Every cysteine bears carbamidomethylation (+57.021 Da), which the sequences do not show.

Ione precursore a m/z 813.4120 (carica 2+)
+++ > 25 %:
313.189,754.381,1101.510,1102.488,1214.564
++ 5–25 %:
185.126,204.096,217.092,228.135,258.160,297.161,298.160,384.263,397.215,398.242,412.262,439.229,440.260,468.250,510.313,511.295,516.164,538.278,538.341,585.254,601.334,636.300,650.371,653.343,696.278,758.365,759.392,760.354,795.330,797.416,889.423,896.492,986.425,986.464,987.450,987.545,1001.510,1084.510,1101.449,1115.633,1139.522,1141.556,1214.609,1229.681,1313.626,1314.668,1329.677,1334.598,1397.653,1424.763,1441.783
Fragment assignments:
m/z 185.126: b2
m/z 313.189: b3
m/z 384.263: a4
m/z 412.262: b4
m/z 439.229: y3
m/z 636.300: y5-17
m/z 754.381: y6
m/z 986.464: y8
m/z 1101.510: y9
m/z 1214.564: y10
m/z 1313.626: y11
Proposed sequence: LAQVLDTMTDVTYR - high, 99%
Modified residues: none
Elemental formula: C70H116N18O24S
Theoretical neutral mass: 1624.8131 Da
Error: -2.2 ppm
Share of listed intensity explained: 37%
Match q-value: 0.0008
Measured neutral mass: 1624.809 Da
Order taken from the database: L1-A2, T7-M8, T9-V11, T12-R14

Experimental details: Experimental condition: organism: Vespa mandarinia; material: venom sac (female wasp); extract: acetone-precipitated protein, SDS-PAGE in-gel tryptic digest. Digestion: trypsin. MS/MS acquired on TripleTOF 5600+.